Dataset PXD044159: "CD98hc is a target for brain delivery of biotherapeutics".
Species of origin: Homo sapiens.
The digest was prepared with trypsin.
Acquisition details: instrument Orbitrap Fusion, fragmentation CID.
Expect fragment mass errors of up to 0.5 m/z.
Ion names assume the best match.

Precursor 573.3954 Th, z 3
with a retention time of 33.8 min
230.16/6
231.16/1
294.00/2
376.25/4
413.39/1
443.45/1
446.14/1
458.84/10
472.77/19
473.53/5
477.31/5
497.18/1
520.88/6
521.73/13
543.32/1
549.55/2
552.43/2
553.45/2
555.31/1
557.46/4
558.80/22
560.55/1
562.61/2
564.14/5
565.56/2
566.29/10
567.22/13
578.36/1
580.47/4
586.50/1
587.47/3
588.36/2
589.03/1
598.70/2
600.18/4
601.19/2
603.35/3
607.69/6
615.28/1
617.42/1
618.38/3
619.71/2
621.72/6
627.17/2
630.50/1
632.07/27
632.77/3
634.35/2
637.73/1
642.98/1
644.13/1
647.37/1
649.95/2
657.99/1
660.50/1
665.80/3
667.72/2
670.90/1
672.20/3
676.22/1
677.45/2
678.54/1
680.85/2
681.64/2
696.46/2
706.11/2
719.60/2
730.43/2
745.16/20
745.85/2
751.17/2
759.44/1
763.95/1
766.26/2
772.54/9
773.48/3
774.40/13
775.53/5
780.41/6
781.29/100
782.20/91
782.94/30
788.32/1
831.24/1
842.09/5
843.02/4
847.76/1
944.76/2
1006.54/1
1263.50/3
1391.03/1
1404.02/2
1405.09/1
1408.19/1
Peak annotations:
b2^2 472.77
b3^2 521.73
y5 774.40
y6^2 566.29
b5^2 621.72
y2 477.31
y5 isotope 775.53
y6-H2O^2 557.46
y1 376.25
b6^2 672.20
b1 587.47
Peptide call: [+229.1629]-K[+229.1629]K[+229.1629]PTVTK[+229.1629] (probable)
Modifications: a TMT 6/10/11-plex tag on the N-terminus, a TMT 6/10/11-plex tag on K1, a TMT 6/10/11-plex tag on K2 and a TMT 6/10/11-plex tag on K7
Molecular formula: C68[13C]16H148N14[15N]4O18
Calculated monoisotopic mass: 1717.1637 Da
Precursor error: +0.4 ppm
Explained intensity: 15%
Bonds covered: 5 of 6
Protein's organism: Homo sapiens
Precursor neutral mass: 1717.164 Da